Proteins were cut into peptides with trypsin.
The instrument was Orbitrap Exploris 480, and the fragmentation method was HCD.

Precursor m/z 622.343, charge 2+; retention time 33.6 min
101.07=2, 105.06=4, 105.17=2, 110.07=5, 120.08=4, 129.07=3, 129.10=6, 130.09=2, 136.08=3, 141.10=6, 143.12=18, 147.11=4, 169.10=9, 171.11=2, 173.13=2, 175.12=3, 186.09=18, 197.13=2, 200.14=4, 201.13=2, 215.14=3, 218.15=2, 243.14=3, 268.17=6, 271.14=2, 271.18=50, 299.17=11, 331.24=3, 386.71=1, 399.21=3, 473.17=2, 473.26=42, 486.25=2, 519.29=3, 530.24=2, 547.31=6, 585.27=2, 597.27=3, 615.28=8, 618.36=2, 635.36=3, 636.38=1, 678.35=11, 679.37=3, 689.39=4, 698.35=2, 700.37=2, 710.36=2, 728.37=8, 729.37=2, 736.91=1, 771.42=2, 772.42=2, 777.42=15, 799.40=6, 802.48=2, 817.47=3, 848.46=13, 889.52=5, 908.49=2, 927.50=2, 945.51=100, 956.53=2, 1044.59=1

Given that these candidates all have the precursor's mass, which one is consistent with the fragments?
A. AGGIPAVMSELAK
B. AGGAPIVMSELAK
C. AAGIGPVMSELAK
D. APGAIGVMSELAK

(A)

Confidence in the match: almost certain, 99%
Marked peaks: {"101.07": "a(2)", "129.07": "b(2)", "129.10": "y(1)-H2O", "130.09": "y(1)-NH3", "141.10": "internal-PA-CO", "143.12": "internal-GI-CO", "147.11": "y(1)", "169.10": "internal-PA", "171.11": "internal-GI", "186.09": "b(3)", "200.14": "y(2)-H2O", "201.13": "y(2)-NH3", "215.14": "internal-EL-CO", "218.15": "y(2)", "243.14": "internal-EL", "268.17": "internal-GIP", "271.18": "a(4)", "299.17": "b(4)", "331.24": "y(3)", "399.21": "internal-PAVM", "473.26": "y(9)++", "547.31": "y(5)", "615.28": "internal-PAVMSE", "678.35": "y(6)", "679.37": "b(8)-H2O", "777.42": "y(7)", "848.46": "y(8)", "927.50": "y(9)-H2O", "945.51": "y(9)"}
Probably co-isolated: SRPEDIPLLAHAFIER [z=3] - y(1) 175.12, b(5) 585.27, y(5) 635.36, b(6) 698.35, b(8) 908.49, y(8) 956.53